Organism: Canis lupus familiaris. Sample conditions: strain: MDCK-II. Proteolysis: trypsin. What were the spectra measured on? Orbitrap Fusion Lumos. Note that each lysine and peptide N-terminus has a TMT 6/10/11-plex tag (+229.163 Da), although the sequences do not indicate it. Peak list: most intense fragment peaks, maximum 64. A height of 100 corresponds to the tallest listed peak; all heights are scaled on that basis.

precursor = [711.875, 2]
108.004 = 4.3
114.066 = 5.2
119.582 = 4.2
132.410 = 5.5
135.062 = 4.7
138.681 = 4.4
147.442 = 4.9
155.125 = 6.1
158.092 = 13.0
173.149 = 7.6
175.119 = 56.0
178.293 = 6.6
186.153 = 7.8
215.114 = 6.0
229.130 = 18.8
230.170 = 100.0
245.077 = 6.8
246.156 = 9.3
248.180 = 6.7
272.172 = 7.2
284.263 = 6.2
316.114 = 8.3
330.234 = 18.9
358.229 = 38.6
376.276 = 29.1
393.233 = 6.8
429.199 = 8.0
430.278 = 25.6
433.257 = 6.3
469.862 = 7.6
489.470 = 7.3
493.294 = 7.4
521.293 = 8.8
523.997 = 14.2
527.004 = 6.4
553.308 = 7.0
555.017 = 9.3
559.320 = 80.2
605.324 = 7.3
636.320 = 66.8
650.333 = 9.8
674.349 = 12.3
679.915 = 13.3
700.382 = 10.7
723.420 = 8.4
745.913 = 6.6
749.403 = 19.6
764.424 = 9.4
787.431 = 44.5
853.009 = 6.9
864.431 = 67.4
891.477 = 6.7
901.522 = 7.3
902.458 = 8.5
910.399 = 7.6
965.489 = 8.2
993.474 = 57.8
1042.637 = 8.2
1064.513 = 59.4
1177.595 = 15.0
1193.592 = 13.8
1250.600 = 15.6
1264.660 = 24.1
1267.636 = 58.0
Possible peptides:
* QYDIDEAIAR, probability 99%
PTMs: only the fixed ones | Monoisotopic mass: 1421.7353 Da | Explained intensity: 65% | Source protein: Plectin (PLEC, A0A8P0N4L2) | Taxon: Canis lupus | Measured neutral mass: 1421.735 Da
Ion assignments:
| m/z | ion |
|---|---|
| 175.119 | y1 |
| 246.156 | y2 |
| 430.278 | y4 |
| 559.320 | y5 |
| 674.349 | y6 |
| 787.431 | y7 |
| 902.458 | y8 |
| 358.229 | b1 |
| 521.293 | b2 |
| 636.320 | b3 |
| 749.403 | b4 |
| 864.431 | b5 |
| 993.474 | b6 |
| 1064.513 | b7 |
| 1177.595 | b8 |
| 158.092 | y1-NH3 |
| 229.130 | y2-NH3 |
| 330.234 | a1 |
| 493.294 | a2 |
| 245.077 | internal DE |
| 316.114 | internal DEA |
| 429.199 | internal IDEA |
| 230.170 | intact tag |